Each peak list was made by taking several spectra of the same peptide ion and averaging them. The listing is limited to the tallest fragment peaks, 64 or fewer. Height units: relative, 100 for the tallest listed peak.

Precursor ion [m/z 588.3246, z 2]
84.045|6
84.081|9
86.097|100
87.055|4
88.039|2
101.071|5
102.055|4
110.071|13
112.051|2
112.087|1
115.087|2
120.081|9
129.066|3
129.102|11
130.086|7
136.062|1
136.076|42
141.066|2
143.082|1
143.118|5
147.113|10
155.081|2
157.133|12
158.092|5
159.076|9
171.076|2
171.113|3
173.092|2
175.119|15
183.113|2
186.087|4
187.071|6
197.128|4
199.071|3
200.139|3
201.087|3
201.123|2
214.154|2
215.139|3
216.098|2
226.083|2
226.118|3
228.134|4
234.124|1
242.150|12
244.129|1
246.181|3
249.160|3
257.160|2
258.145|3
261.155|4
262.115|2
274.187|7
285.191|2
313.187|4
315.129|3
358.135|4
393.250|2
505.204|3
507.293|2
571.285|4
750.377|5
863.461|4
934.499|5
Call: AGIALND(+14.02)NFVK [99%]
Modifications: methylation on D7 | Molecular formula: C53H86N14O16 | Backbone bonds with an ion: 8 of 10 | Source protein: Glyceraldehyde-3-phosphate dehydrogenase A (gapA, P0A9B2) | Location: 297-307 | Taxon: Escherichia coli
Peak annotations:
147.113: y1
246.181: y2
393.250: y3
507.293: y4
750.377: y6
863.461: y7
934.499: y8
129.066: b2
242.150: b3
313.187: b4
129.102: y1-H2O
130.086: y1-NH3
101.071: a2
214.154: a3
285.191: a4
143.118: internal GI-CO
171.113: internal GI
200.139: internal LN-CO
228.134: internal LN
234.124: internal NF-CO
262.115: internal NF
358.135: internal ND(+14.02)N
505.204: internal ND(+14.02)NF
84.081: imm K-NH3
86.097: imm L/I
87.055: imm N
120.081: imm F

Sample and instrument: The sample under study is from Escherichia coli. The method of fragmentation was HCD.